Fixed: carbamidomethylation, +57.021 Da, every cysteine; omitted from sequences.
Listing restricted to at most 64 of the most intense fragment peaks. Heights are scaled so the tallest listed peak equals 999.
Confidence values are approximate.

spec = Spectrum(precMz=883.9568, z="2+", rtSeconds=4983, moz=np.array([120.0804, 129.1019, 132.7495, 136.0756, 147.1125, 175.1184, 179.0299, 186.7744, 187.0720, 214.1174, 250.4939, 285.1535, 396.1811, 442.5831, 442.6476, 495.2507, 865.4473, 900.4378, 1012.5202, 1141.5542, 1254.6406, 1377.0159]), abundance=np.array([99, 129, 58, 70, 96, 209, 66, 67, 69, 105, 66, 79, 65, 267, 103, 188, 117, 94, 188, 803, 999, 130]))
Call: EGLNVIEFFISTNGAR - highly likely, 90%
Chemical formula: C79H123N21O25
Monoisotopic mass: 1765.8999 Da
Error: -0.5 ppm
Peak identities:
m/z 120.0804: immonium F
m/z 175.1184: y1
m/z 187.0720: b2
m/z 214.1174: int NV
m/z 285.1535: int GLN
m/z 396.1811: b4-18
m/z 495.2507: b5-18
m/z 865.4473: y8
m/z 1012.5202: y9
m/z 1141.5542: y10
m/z 1254.6406: y11

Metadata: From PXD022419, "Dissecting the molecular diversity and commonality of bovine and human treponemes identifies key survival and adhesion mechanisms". Conditions of this sample: material: cell pellet. Proteins were subjected to digestion with trypsin. Spectra from Q Exactive.